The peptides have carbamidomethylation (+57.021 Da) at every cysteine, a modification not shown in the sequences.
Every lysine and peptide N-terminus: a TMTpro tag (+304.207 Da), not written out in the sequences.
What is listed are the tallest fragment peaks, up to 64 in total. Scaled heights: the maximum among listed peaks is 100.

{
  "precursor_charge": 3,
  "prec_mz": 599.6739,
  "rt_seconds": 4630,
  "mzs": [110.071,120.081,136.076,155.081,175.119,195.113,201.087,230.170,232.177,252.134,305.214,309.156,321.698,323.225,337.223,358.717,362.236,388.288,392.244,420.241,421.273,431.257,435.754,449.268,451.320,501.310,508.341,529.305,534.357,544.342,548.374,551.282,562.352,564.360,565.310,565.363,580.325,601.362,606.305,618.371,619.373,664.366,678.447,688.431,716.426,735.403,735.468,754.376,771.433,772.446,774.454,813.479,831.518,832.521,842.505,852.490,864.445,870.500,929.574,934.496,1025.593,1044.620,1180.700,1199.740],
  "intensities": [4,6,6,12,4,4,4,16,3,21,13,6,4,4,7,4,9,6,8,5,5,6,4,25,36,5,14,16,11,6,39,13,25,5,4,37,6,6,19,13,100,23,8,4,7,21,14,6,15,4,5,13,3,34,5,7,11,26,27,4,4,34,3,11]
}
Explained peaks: 451.320: y1 +K, 548.374: y2 +P, 420.241: b1 +D, 551.282: b2 +M, 664.366: b3 +I, 735.403: b4 +A, 864.445: b5 +E, 392.244: a1, 305.214: tag ion
Possible sequences:
  DMIAEASQVPK [confident, 99%]
PTMs: only the fixed ones
Chemical formula: C66[13C]14H135N15[15N]4O24S
Calculated mass: 1795.9999 Da
Matched intensity: 20%
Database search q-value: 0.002
Species: Mus musculus
Neutral mass: 1796.000 Da
Order not fixed by the main ion series: A6-V9
Likely co-fragmented peptide: GSLGPPGPPGLGGK (3+), giving 449.268: b2, 508.341: y2, 562.352: b3, 565.363: y3, 619.373: b4, 678.447: y4, 716.426: b5, 735.468: y5, 813.479: b6, 832.521: y6, 870.500: b7, 929.574: y7, 1180.700: y10

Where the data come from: The sample material stems from Mus musculus. Conditions of this sample: material: chondrocytes; extract: total protein (unenriched); fraction: 01. The protease here was trypsin. The measurements were made on Orbitrap Fusion Lumos.